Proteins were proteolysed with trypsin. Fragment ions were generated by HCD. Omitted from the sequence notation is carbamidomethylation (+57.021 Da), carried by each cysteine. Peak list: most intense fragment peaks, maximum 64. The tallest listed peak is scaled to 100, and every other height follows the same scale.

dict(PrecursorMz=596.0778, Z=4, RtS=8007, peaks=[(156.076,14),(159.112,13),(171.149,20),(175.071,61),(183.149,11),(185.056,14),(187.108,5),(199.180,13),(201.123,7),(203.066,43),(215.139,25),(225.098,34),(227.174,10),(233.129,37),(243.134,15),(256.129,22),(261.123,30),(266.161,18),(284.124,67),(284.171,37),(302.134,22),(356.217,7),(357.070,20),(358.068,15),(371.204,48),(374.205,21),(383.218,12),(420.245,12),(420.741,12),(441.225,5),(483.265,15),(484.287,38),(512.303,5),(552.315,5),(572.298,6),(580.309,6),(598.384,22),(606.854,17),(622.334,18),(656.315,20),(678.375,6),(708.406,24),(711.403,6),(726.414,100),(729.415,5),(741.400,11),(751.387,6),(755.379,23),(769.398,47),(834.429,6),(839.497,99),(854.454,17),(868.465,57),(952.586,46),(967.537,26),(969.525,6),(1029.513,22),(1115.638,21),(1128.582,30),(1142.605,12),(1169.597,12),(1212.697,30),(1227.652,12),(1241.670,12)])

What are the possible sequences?
DSVVFGVHTNIPYLIEILSHK - 99%

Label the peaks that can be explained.
284.171  y2
371.204  y3
484.287  y4
726.414  y6
839.497  y7
952.586  y8
1115.638  y9
1212.697  y10
606.854  y10(2+)
203.066  b2
302.134  b3
1169.597  b11
266.161  y2-H2O
708.406  y6-H2O
185.056  b2-H2O
284.124  b3-H2O
175.071  a2
159.112  SV-CO internal
187.108  SV internal
199.180  LI-CO internal
201.123  LS internal
215.139  IE-CO internal
225.098  SH internal
227.174  LI internal
233.129  PY-CO internal
243.134  IE internal
261.123  PY internal
356.217  LIE internal
374.205  IPY internal
441.225  FGVH internal
729.415  PYLIEI internal